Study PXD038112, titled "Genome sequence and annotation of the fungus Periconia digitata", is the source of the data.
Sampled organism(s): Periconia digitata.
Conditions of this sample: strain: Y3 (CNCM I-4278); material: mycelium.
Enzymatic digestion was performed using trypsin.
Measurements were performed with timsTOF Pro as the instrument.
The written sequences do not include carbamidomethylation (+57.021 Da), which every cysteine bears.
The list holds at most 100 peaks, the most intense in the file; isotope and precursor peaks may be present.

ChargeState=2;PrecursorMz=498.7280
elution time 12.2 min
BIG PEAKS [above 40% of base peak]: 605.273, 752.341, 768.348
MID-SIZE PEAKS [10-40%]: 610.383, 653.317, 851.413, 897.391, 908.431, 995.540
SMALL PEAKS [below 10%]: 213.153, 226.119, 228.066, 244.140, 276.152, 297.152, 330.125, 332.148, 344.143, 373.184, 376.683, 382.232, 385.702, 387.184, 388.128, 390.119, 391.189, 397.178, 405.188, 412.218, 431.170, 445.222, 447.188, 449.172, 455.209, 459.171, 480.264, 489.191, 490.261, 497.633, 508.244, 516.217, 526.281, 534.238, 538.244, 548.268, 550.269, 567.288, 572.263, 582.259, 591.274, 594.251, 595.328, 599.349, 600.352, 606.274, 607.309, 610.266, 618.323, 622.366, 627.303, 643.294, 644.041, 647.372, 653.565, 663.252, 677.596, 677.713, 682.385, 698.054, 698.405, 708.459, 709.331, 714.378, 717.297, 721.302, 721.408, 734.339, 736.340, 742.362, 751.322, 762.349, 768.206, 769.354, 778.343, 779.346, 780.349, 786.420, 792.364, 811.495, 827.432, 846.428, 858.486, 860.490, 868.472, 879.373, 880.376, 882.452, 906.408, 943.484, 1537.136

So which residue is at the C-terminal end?
That is arginine (R).

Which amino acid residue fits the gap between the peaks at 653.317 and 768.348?
That is a gap of 115.031, so it matches aspartate (D) (residue mass 115.027).

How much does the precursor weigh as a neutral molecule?
Taking the proton mass 1.00728 off the m/z and then multiplying by 2 gives 995.441 Da.

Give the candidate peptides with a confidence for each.
VEDYVTDR, 99%

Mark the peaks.
391.189: y3; 490.261: y4; 653.317: y5; 768.348: y6; 897.391: y7; 344.143: b3; 373.184: y3-H2O; 751.322: y6-NH3; 879.373: y7-H2O; 489.191: b4-H2O; 769.354: y6 isotope; 880.376: y7-H2O isotope

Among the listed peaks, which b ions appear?
b3.

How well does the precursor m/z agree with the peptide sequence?
Since the calculated m/z is 498.7353, the error works out to -14.6 ppm.

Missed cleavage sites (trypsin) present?
Zero missed sites.